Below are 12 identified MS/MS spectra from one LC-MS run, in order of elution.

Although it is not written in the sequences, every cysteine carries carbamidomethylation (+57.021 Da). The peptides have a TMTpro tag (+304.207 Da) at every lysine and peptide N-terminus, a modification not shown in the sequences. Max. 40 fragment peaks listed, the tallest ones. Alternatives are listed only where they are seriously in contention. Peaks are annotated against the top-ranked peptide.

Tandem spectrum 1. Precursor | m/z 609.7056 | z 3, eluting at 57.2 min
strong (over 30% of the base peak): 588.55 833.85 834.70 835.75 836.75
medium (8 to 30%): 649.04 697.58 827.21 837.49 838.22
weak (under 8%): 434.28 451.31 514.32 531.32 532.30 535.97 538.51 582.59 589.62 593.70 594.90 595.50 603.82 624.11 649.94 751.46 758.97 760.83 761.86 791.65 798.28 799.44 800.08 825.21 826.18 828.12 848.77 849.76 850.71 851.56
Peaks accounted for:
mz,ion
531.32,y5
532.30,y5 isotope
595.50,y8²⁺
649.04,b6²⁺
697.58,y10²⁺ or b7²⁺
751.46,b4
827.21,b10²⁺
Possible identities:
#1 EFGLLKPTSAR: 90%
Mods: only the fixed ones; Molecular formula: C71[13C]14H141N17[15N]4O22; Precursor error: +2.1 ppm; Bond coverage: 4 of 10; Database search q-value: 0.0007; Measured neutral mass: 1826.095 Da; Residues the ladder does not order: E1-G3, L5-K6, P7-A10

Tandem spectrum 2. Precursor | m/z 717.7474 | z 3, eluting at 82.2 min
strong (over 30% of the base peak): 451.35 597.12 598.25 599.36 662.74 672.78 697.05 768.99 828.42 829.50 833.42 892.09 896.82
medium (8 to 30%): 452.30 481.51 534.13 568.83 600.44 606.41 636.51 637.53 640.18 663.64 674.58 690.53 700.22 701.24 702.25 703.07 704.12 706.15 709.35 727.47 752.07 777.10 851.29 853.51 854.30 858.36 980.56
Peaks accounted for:
mz,ion
451.35,y1
597.12,b9-H2O²⁺
598.25,y2
599.36,y2 isotope
636.51,y9²⁺
662.74,b10²⁺
704.12,b11-H2O²⁺
709.35,y3-H2O
727.47,y3
828.42,y4
851.29,b13²⁺
980.56,y6-H2O
Possible identities:
#1 FTLLTVSSGITEM(ox)K: 90%
Mods: oxidation on M13; Molecular formula: C84[13C]14H165N17[15N]4O29S; Precursor error: +2.3 ppm; Bond coverage: 5 of 13; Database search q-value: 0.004; Measured neutral mass: 2150.220 Da; Residues the ladder does not order: F1-T5, V6-I10

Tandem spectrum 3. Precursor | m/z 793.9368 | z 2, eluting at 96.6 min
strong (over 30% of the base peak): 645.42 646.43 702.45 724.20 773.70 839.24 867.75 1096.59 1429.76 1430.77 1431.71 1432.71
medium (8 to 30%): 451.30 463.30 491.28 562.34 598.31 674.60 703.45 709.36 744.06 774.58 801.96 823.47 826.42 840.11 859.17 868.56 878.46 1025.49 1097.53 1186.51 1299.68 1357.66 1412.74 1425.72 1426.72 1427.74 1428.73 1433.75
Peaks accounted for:
mz,ion
463.30,a1
491.28,b1
562.34,b2
709.36,b3
823.47,b4
878.46,y7
1025.49,y8
1096.59,y9
1097.53,y9 isotope
1186.51,b7
1299.68,b8
1412.74,b9
Possible identities:
#1 WAFNFSELIR: 90%
Mods: only the fixed ones; Molecular formula: C70[13C]7H112N16[15N]2O18; Precursor error: +0.8 ppm; Bond coverage: 7 of 9; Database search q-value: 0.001; Measured neutral mass: 1585.859 Da; Residues the ladder does not order: F5-E7

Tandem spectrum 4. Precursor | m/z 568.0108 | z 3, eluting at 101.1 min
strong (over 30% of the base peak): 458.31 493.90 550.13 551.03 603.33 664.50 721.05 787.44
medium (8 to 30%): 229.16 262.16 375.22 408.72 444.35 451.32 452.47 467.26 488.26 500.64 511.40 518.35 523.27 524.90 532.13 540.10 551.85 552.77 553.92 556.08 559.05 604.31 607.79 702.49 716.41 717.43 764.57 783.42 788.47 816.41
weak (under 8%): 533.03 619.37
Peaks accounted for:
mz,ion
262.16,y2
375.22,y3
458.31,b6²⁺
488.26,y4
493.90,b7²⁺
500.64,y9²⁺
550.13,y10²⁺ or b8²⁺
603.33,y5 or b3
607.79,b9²⁺
664.50,b10²⁺
702.49,b4
716.41,y6
717.43,y6 isotope
721.05,b11²⁺
764.57,b12²⁺
787.44,y7
788.47,y7 isotope
816.41,b5
Possible identities:
#1 QGLVNVALDILSR: 99%
Mods: only the fixed ones; Molecular formula: C69[13C]7H133N19[15N]2O22; Precursor error: -0.2 ppm; Bond coverage: 8 of 12; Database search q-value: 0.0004; Measured neutral mass: 1701.011 Da; Residues the ladder does not order: Q1-V4, L8-D9

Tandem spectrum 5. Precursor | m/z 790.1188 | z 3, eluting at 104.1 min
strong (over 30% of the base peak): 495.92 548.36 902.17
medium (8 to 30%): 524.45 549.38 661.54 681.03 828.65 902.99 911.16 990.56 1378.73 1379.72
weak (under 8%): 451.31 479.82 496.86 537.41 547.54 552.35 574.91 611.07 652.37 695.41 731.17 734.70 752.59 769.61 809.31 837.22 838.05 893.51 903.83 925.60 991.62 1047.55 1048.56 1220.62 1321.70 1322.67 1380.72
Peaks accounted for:
mz,ion
451.31,y1
495.92,y6²⁺
524.45,y7²⁺
548.36,y2
549.38,y2 isotope
574.91,y8²⁺
611.07,b8²⁺
652.37,b9-H2O²⁺
661.54,b9²⁺
681.03,b10-H2O²⁺
695.41,y3
828.65,b13-H2O²⁺
893.51,y5
902.17,b14-H2O²⁺
911.16,b14²⁺
990.56,y6
991.62,y6 isotope
1047.55,y7
1048.56,y7 isotope
1220.62,b8
1321.70,b9
1322.67,b9 isotope
1378.73,b10
1379.72,b10 isotope
Possible identities:
#1 ALQDLLDFTGPPTFPK: 90%
Mods: only the fixed ones; Molecular formula: C99[13C]14H176N20[15N]4O30; Precursor error: +0.4 ppm; Bond coverage: 7 of 15; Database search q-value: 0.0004; Measured neutral mass: 2367.335 Da; Residues the ladder does not order: A1-F8, P12-T13

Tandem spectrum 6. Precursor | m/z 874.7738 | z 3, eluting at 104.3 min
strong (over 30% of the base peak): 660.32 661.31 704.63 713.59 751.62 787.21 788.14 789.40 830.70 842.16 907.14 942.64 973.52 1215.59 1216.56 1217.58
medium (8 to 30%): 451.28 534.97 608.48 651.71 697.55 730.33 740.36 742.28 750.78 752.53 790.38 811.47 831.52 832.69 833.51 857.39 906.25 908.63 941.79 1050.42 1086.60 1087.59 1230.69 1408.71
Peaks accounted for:
mz,ion
608.48,b7²⁺
660.32,y6
661.31,y6 isotope
704.63,y13²⁺
713.59,b9²⁺
787.21,b10²⁺
789.40,y7
830.70,b11²⁺
908.63,b13-H2O²⁺
973.52,b5
1050.42,y10
1086.60,b6
1215.59,b7
Possible identities:
#1 FFSWTLEPIFSSSEPTSEAR: 90%
Mods: only the fixed ones; Molecular formula: C115[13C]7H177N25[15N]2O37; Precursor error: +0.8 ppm; Bond coverage: 8 of 19; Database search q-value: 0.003; Measured neutral mass: 2621.300 Da; Residues the ladder does not order: F1-T5, P8-I9, P15-R20

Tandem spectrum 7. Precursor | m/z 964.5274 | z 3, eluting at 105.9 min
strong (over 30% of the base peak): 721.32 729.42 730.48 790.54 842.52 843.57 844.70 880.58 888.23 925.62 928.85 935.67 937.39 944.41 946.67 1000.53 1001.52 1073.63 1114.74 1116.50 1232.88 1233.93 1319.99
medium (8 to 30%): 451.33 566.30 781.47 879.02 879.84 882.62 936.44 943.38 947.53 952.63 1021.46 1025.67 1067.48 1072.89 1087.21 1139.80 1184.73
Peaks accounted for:
mz,ion
451.33,y1
566.30,y2
729.42,y3
781.47,y11²⁺
842.52,y4
843.57,b5
946.67,b15²⁺
1000.53,y6
1001.52,y6 isotope
1025.67,b17²⁺
1114.74,b8
1184.73,b9-NH3
Possible identities:
#1 LLAQLLGTSEEDSMVGTLYDK: 99%
Mods: only the fixed ones; Molecular formula: C115[13C]14H213N25[15N]4O42S; Precursor error: +3.8 ppm; Bond coverage: 8 of 20; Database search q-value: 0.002; Measured neutral mass: 2890.560 Da; Residues the ladder does not order: L1-L5, L6-T8, S9-E10, E11-V15, G16-T17

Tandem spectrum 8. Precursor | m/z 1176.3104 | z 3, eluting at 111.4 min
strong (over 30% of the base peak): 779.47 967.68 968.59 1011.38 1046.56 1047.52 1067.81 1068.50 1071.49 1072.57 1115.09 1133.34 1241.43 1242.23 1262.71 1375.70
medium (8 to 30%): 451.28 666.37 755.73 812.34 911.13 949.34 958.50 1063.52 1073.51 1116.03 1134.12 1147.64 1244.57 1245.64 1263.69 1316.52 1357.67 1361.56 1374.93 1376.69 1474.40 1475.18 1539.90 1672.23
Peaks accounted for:
mz,ion
451.28,y1
666.37,y4
779.47,y5
812.34,b4-H2O
911.13,b13-H2O²⁺
958.50,b5
967.68,b14-H2O²⁺
1046.56,y8
1047.52,y8 isotope
1067.81,b16-H2O²⁺
1071.49,b6
1072.57,b6 isotope
1133.34,b17²⁺
1147.64,y9
1241.43,b19²⁺
1262.71,y10
1263.69,y10 isotope
1357.67,y11-H2O
1374.93,b22²⁺
1375.70,y11
1376.69,y11 isotope
Possible identities:
#1 FM(ox)CAQLPNQVLESISIIDTPGILSGAK: 90%
Mods: oxidation on M2; Molecular formula: C144[13C]14H262N34[15N]4O47S2; Precursor error: +0.6 ppm; Bond coverage: 9 of 26; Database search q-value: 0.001; Measured neutral mass: 3525.909 Da; Residues the ladder does not order: F1-Q5, P7-I16, P20-I22, S24-A26

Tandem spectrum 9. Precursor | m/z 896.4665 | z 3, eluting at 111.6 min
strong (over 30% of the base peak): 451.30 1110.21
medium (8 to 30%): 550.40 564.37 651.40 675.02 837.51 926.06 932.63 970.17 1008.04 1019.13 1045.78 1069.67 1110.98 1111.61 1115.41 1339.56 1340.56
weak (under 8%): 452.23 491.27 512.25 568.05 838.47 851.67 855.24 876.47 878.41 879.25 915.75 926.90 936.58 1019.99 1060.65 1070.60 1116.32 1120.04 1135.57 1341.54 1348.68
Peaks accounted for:
mz,ion
451.30,y1
452.23,y1 isotope
491.27,b1
550.40,y2
651.40,y3
675.02,y8²⁺
837.51,y4
838.47,y4 isotope
926.06,b12²⁺
936.58,y5
1019.13,b13²⁺
1060.65,b14-H2O²⁺
1069.67,b14²⁺
1110.21,b15-H2O²⁺
1339.56,b8
1340.56,b8 isotope
1348.68,y8
Possible identities:
#1 WPFSDECIPWEVWTVK: 90%
Mods: only the fixed ones; Molecular formula: C116[13C]14H185N23[15N]4O32S; Precursor error: +1.0 ppm; Bond coverage: 7 of 15; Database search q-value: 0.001; Measured neutral mass: 2686.378 Da; Residues the ladder does not order: P2-I8, P9-E11

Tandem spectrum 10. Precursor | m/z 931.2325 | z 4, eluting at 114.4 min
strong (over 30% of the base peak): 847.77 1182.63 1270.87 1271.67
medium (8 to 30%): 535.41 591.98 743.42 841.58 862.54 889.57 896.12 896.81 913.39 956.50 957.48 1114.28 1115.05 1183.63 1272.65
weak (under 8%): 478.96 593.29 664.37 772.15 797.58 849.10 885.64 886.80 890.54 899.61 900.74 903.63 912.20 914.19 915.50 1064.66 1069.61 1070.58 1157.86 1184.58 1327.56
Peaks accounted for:
mz,ion
535.41,b6²⁺
591.98,b7²⁺
664.37,b3
743.42,y16³⁺
772.15,y17³⁺
841.58,y19-H2O³⁺
847.77,y19³⁺
956.50,b5
957.48,b5 isotope
1069.61,b6
1070.58,b6 isotope
1114.28,y16²⁺
1157.86,y17²⁺
1182.63,b7
1183.63,b7 isotope
1270.87,y19²⁺
Possible identities:
#1 VFLYELLPESPFFLECNSFTSPDPHK: 90%
Mods: only the fixed ones; Molecular formula: C163[13C]14H259N33[15N]4O48S; Precursor error: -0.7 ppm; Bond coverage: 6 of 25; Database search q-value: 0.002; Measured neutral mass: 3720.901 Da; Residues the ladder does not order: V1-L3, Y4-E5, P8-E9, P11-K26

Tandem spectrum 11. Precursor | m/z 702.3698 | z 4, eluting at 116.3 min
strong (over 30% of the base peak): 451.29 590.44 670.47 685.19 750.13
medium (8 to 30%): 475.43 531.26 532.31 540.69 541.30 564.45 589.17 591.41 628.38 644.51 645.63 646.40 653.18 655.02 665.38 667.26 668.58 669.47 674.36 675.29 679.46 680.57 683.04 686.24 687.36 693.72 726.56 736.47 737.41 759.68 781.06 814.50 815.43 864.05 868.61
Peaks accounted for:
mz,ion
531.26,y4
590.44,b8²⁺
668.58,y11²⁺
687.36,y6
736.47,b10²⁺
750.13,y12²⁺
814.50,y13²⁺
864.05,y14²⁺
868.61,b12²⁺
Possible identities:
#1 FATLTELVEYYTQQQGVLQDR: 90%
Mods: only the fixed ones; Molecular formula: C120[13C]7H197N29[15N]2O40; Precursor error: -0.3 ppm; Bond coverage: 7 of 20; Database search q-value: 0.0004; Measured neutral mass: 2805.450 Da; Residues the ladder does not order: F1-L7, Y11-T12, G16-V17, L18-R21

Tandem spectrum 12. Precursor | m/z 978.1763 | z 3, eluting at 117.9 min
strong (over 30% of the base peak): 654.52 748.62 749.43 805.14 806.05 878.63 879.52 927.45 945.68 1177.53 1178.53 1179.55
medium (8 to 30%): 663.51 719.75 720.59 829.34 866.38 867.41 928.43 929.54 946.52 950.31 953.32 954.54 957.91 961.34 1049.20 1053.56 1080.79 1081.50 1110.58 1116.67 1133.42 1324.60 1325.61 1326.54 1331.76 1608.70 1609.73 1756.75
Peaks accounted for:
mz,ion
719.75,y13²⁺ or b10²⁺
805.14,b12²⁺
866.38,y8
867.41,y8 isotope
878.63,b13²⁺
927.45,b5
928.43,b5 isotope
1053.56,b17-H2O²⁺
1110.58,b19-H2O²⁺
1177.53,y11
1178.53,y22²⁺
1324.60,y12
1325.61,b9
1326.54,b9 isotope
1608.70,b12
Possible identities:
#1 CLFAMPETAIGLFPDVGGGYFLPR: 90%
Mods: only the fixed ones; Molecular formula: C131[13C]7H207N29[15N]2O35S2; Precursor error: +2.8 ppm; Bond coverage: 6 of 23; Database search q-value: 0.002; Measured neutral mass: 2931.507 Da; Residues the ladder does not order: C1-L2, F3-M5, P6-A9, I10-L12, P14-V16, G17-R24

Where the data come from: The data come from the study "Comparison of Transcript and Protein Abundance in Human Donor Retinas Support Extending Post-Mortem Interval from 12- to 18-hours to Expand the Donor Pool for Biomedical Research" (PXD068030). Sampled organism(s): Homo sapiens. Sample conditions: material: retina (macular punch inferior to fovea); mixed in multiplex: post-mortem interval 12 h and 18 h, 7 donors; fraction: high pH fraction 34% acetonitrile. The digestion used trypsin. Fragmentation by CID; spectra measured on Orbitrap Eclipse. Expect fragment mass errors of up to 0.5 m/z.